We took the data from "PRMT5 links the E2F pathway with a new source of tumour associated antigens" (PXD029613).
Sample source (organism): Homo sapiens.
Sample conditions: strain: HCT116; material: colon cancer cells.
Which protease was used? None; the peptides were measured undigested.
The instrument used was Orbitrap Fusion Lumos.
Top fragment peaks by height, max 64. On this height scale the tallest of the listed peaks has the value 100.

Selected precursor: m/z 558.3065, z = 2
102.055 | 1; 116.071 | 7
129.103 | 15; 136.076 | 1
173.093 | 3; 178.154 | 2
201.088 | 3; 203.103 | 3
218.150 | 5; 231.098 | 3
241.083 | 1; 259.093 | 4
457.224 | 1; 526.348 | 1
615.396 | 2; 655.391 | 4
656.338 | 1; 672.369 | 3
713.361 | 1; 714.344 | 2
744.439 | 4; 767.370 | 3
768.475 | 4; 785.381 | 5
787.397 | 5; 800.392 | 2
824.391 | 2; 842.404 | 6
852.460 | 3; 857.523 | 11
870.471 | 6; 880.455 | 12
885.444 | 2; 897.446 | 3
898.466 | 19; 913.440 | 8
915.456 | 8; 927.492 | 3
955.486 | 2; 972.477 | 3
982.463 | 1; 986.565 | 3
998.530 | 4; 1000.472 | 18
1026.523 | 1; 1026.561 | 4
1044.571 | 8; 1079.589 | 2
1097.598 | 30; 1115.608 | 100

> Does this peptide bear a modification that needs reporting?
No modifications to list.

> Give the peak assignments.
102.055  a1
218.150  y2
231.098  a2
241.083  b2-H2O
259.093  b2
526.348  internal RQLK
615.396  y5
744.439  y6
767.370  b6-H2O
785.381  b6
857.523  y7
870.471  a7
880.455  b7-H2O
898.466  b7
986.565  y8
1026.561  b8
1115.608  parent

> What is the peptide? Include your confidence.
EEIERQLKA
Conf.: 0.99
Alternative assignments: none found

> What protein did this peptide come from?
Charged multivesicular body protein 2b (CHMP2B, Q9UQN3), residues 201 to 209.

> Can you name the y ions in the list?
y2, y5, y6, y7 and y8.